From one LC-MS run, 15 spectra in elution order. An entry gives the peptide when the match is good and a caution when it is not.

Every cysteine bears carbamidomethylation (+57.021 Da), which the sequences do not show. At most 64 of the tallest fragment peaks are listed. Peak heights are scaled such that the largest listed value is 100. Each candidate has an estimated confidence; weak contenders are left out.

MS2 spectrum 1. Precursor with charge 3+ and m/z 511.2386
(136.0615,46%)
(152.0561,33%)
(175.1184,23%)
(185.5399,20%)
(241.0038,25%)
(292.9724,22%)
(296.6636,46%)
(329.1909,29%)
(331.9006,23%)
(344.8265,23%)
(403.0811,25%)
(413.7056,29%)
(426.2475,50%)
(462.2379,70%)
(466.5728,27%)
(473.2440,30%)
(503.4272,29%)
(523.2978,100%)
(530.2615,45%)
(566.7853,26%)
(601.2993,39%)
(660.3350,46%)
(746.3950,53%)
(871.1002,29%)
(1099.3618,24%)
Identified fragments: y1 = 175.1184; y3 = 329.1909; y4 = 426.2475; y5 = 523.2978; b6 = 530.2615; b7 = 601.2993; y6-98^2 = 296.6636; y8-98 = 746.3950
Top hit: RGSSAAASPGS[Phospho]PPPGR, 90%; alternatively RGSSAAAS[Phospho]PGSPPPGR, 5%

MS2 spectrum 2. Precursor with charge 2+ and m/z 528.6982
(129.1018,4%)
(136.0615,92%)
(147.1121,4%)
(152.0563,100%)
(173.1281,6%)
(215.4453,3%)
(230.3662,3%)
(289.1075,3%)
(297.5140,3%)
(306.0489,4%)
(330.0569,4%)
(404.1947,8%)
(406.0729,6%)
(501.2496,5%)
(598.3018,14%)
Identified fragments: y1 = 147.1121; y3 = 404.1947; y4 = 501.2496; y5 = 598.3018; y1-18 = 129.1018
Top hit: SGM[Oxidation]S[Phospho]PPPCK, 75%; alternatively S[Phospho]GM[Oxidation]SPPPCK, 15%

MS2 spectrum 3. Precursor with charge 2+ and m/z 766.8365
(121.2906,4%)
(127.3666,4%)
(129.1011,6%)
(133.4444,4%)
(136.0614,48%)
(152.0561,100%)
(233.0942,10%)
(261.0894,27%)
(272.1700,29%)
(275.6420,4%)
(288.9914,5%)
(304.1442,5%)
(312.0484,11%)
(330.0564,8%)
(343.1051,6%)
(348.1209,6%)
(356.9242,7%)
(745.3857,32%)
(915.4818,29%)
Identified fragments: y2 = 272.1700; b2 = 261.0894; b3 = 348.1209; y7-98 = 745.3857; y9-98 = 915.4818; a2 = 233.0942
Top hit: MESTAGITTTTS[Phospho]PR, 65%; alternatively MESTAGIT[Phospho]TTTSPR, 10%; alternatively MESTAGITT[Phospho]TTSPR, 5%; alternatively MESTAGITTT[Phospho]TSPR, 5%

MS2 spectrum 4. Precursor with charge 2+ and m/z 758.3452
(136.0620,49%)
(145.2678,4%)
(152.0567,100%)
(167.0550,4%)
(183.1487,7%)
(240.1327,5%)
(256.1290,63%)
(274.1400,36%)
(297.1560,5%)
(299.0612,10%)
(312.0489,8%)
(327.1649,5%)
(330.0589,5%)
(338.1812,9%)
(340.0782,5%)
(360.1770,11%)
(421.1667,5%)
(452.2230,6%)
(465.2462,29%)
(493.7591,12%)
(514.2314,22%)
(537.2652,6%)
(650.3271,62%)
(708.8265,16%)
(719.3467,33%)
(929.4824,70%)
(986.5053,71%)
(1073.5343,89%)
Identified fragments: y2 = 338.1812; y3 = 452.2230; y5 = 650.3271; y8^2 = 514.2314; b3 = 274.1400; y6-98 = 719.3467; y8-98 = 929.4824; y8-98^2 = 465.2462; y9-98 = 986.5053; y9-98^2 = 493.7591; y10-98 = 1073.5343; y10-98^2 = 537.2652; b3-18 = 256.1290; b4-18 = 327.1649
Top hit: SSVASGPIS[Phospho]PTNYR, 99%

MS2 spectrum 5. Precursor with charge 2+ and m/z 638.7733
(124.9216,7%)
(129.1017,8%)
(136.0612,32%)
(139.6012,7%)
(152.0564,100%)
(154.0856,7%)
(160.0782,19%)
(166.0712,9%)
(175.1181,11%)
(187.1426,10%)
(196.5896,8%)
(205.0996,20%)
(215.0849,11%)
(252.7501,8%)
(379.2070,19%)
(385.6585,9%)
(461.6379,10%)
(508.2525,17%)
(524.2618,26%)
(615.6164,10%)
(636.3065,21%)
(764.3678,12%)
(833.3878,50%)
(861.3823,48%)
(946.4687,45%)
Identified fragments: y1 = 175.1181; y3 = 379.2070; y4 = 508.2525; y5 = 636.3065; y6 = 764.3678; y7-98 = 833.3878; y8-98 = 946.4687; y9-98^2 = 524.2618; b2-18 = 215.0849; a2 = 205.0996
Top hit: MTIS[Phospho]QQEFGR, 99%

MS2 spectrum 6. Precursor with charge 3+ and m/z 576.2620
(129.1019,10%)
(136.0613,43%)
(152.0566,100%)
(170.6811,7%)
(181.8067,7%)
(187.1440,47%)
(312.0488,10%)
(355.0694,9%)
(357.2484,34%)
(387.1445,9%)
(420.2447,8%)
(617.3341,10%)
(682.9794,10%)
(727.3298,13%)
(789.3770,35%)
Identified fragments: y3 = 357.2484; y5 = 617.3341; y7 = 789.3770; y1-18 = 129.1019; b7-98 = 727.3298; a2 = 187.1440
Top hit: TLDRS[Phospho]GDLGDMEPLK, 50%; alternatively T[Phospho]LDRSGDLGDMEPLK, 40%

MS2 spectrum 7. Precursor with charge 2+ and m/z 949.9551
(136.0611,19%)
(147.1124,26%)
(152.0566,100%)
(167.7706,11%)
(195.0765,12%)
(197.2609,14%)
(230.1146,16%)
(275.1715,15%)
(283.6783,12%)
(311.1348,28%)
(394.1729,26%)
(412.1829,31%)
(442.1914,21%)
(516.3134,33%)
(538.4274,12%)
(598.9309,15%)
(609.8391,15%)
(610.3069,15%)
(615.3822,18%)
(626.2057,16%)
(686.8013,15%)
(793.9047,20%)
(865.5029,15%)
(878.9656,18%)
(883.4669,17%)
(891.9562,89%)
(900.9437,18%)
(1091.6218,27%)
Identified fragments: y1 = 147.1124; y2 = 275.1715; y4 = 516.3134; y5 = 615.3822; y9 = 1091.6218; b3 = 311.1348; b4 = 412.1829; b4-18 = 394.1729
Top hit: [Gln->pyro-Glu]-QAQTQTS[Phospho]PEHLVLQQK, 65%; alternatively [Gln->pyro-Glu]-QAQTQT[Phospho]SPEHLVLQQK, 15%; alternatively [Gln->pyro-Glu]-QAQT[Phospho]QTSPEHLVLQQK, 5%

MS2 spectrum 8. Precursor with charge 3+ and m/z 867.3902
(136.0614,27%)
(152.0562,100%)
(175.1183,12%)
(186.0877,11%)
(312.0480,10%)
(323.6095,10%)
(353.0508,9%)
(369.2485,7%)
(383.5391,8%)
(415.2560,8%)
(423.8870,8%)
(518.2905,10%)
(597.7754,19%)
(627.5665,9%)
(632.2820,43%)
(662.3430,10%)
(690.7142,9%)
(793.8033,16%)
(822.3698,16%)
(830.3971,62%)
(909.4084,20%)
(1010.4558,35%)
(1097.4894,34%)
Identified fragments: y1 = 175.1183; y4 = 518.2905; y6 = 662.3430; y7 = 822.3698; y8 = 909.4084; y9 = 1010.4558; y10 = 1097.4894; y11^2 = 597.7754; y12-98^2 = 632.2820; y16-98^2 = 830.3971; GQ internal = 186.0877
Top hit: LTGQQGEEPSLVS[Phospho]PSTSCGSLTER, 85%

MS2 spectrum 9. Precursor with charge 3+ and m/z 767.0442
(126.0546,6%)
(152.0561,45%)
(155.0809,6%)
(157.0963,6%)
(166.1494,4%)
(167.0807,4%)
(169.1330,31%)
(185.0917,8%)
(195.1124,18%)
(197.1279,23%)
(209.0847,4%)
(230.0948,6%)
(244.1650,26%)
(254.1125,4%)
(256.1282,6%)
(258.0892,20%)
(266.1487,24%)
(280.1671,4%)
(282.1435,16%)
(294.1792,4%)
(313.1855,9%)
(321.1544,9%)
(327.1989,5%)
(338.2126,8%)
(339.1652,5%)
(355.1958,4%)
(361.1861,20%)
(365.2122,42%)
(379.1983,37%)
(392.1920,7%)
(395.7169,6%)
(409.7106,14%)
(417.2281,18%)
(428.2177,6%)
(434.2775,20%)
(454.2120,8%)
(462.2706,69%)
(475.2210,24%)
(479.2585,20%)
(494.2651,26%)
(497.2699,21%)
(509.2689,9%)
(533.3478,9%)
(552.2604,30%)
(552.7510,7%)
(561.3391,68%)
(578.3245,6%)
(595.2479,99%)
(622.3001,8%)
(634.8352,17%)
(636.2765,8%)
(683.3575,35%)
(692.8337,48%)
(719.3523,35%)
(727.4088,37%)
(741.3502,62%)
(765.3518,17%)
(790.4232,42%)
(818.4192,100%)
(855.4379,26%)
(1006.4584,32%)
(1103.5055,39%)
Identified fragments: y2 = 244.1650; y5 = 595.2479; y7 = 765.3518; y9^2 = 475.2210; y10 = 1006.4584; y11 = 1103.5055; y11^2 = 552.2604; y14^2 = 692.8337; y15^2 = 741.3502; b2 = 197.1279; b3 = 294.1792; b4 = 365.2122; b5 = 462.2706; b6 = 561.3391; b8 = 818.4192; y3-98 = 313.1855; y3-98^2 = 157.0963; y5-98 = 497.2699; a2 = 169.1330; a5 = 434.2775; a8 = 790.4232; PG internal = 155.0809; PS-18 internal = 167.0807; PS internal = 185.0917; PP internal = 195.1124; PC-28 internal = 230.0948; PSA internal = 256.1282; PC internal = 258.0892; PPA internal = 266.1487; PPS internal = 282.1435; PSPG internal = 339.1652; PSAV internal = 355.1958; PPPS internal = 379.1983; PVPC internal = 454.2120; PGPSAV internal = 509.2689; PAPVPC internal = 622.3001; PCPPPS internal = 636.2765
Top hit: VPPAPVPCPPPSPGPSAVPSS[Phospho]PK, 95%

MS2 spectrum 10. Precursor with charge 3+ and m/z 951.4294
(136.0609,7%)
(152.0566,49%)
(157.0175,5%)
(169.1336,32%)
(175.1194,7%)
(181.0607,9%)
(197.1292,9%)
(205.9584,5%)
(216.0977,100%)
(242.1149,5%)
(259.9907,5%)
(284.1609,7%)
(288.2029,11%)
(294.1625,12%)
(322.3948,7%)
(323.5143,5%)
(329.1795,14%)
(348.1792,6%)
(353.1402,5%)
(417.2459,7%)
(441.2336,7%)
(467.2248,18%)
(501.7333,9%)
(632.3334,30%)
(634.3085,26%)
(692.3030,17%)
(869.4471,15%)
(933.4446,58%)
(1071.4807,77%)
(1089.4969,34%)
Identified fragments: y1 = 175.1194; y2 = 288.2029; y3 = 417.2459; y5 = 632.3334; y8 = 933.4446; y8^2 = 467.2248; y12^2 = 692.3030; b2 = 216.0977; b3 = 329.1795; y8-64 = 869.4471; y9-98^2 = 501.7333; y10-98 = 1089.4969; PV-28 internal = 169.1336; PV internal = 197.1292; PVS internal = 284.1609; PTLE internal = 441.2336
Top hit: SQLPTLEQDGGTQNPVSS[Phospho]PGM[Oxidation]SQELR, 80%; alternatively SQLPTLEQDGGTQNPVS[Phospho]SPGM[Oxidation]SQELR, 10%

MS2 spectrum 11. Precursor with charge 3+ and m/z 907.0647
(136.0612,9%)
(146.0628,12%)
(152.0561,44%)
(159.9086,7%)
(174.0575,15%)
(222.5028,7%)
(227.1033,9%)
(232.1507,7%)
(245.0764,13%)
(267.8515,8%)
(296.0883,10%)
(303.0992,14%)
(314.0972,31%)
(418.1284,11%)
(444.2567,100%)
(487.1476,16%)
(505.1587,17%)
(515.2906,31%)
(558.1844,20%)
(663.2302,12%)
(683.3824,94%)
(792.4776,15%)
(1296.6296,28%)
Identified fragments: y4 = 444.2567; y5 = 515.2906; y7 = 683.3824; b1 = 174.0575; b2 = 303.0992; b3 = 418.1284; b4 = 505.1587; b6 = 663.2302; b4-18 = 487.1476; b5-18 = 558.1844; a1 = 146.0628; ED internal = 245.0764
Top hit: [Acetyl]-MEDSASASLSSAAATGTSTST[Phospho]PAAPTAR, 30%; alternatively [Acetyl]-MEDSASASLSSAAATGTS[Phospho]TSTPAAPTAR, 15%; alternatively [Acetyl]-MEDSASASLSSAAATGTSTS[Phospho]TPAAPTAR, 15%; alternatively [Acetyl]-MEDSASASLSSAAATGTST[Phospho]STPAAPTAR, 10%

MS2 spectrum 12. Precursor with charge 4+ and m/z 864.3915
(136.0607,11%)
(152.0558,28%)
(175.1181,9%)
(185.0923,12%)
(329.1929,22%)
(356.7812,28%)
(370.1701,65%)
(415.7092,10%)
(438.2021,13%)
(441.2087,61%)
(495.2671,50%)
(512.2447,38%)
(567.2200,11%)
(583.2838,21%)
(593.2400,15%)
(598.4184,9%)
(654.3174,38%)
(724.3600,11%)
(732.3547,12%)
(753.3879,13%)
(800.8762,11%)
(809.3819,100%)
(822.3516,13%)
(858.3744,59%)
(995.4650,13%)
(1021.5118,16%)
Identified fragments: y1 = 175.1181; y3 = 329.1929; y5 = 593.2400; y8 = 822.3516; y18^2 = 858.3744; b2 = 185.0923; b4 = 370.1701; b5 = 441.2087; b6 = 512.2447; b7 = 583.2838; b8 = 654.3174; b9 = 753.3879; y5-98 = 495.2671; y16-98^2 = 732.3547; y18-98^2 = 809.3819
Top hit: [Acetyl]-AAQGAAAAVAAGTSGVAGEGEPGPGENAAAEGTAPS[Phospho]PGR, 90%

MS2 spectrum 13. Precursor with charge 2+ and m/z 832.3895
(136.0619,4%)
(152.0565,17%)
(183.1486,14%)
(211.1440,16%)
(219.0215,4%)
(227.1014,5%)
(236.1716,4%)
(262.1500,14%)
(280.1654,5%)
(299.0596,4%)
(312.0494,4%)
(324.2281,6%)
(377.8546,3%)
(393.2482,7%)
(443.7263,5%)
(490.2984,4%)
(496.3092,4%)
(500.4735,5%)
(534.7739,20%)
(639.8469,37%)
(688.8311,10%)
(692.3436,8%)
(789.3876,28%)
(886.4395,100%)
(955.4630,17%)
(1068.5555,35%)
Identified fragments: y2 = 262.1500; y6 = 692.3436; y7 = 789.3876; y8 = 886.4395; y8^2 = 443.7263; y12^2 = 688.8311; y9-98 = 955.4630; y10-98 = 1068.5555; y10-98^2 = 534.7739; y12-98^2 = 639.8469; PL-28 internal = 183.1486; PL internal = 211.1440; EP internal = 227.1014; PLL internal = 324.2281
Top hit: ASEPLLS[Phospho]PPPFGESR, 99%

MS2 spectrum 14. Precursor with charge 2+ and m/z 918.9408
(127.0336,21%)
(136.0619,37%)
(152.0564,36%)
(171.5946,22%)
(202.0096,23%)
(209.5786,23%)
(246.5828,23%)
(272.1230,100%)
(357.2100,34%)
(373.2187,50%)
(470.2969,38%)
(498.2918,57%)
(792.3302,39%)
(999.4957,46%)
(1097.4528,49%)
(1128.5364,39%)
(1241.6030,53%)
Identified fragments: y3 = 373.2187; y10 = 1097.4528; b3 = 272.1230; b5 = 498.2918; y10-98 = 999.4957; y11-98 = 1128.5364; y12-98 = 1241.6030; a5 = 470.2969
Top hit: GVDLLLEGVQGESS[Phospho]PTR, 75%; alternatively GVDLLLEGVQGES[Phospho]SPTR, 10%

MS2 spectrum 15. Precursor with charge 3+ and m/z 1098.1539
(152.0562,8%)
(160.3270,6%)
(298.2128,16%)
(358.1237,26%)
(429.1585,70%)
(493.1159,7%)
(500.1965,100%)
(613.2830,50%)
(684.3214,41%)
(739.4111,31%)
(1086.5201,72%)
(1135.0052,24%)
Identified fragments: y7 = 739.4111; b3 = 358.1237; b4 = 429.1585; b5 = 500.1965; b6 = 613.2830; b7 = 684.3214; LAL internal = 298.2128
Top hit: [Acetyl]-ADEAALALQPGGS[Phospho]PSAAGADREAASS[Phospho]PAGEPLR, 25%; alternatively [Acetyl]-ADEAALALQPGGSPSAAGADREAAS[Phospho]S[Phospho]PAGEPLR, 15%; alternatively [Acetyl]-ADEAALALQPGGSPS[Phospho]AAGADREAASS[Phospho]PAGEPLR, 5%; alternatively [Acetyl]-ADEAALALQPGGS[Phospho]PSAAGADREAAS[Phospho]SPAGEPLR, 5%

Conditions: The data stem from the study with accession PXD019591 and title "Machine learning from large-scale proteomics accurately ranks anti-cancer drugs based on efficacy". Origin (species): Homo sapiens. Experimental condition: material: cancer cell line. The digestion used trypsin. The instrument in this experiment was Q Exactive Plus.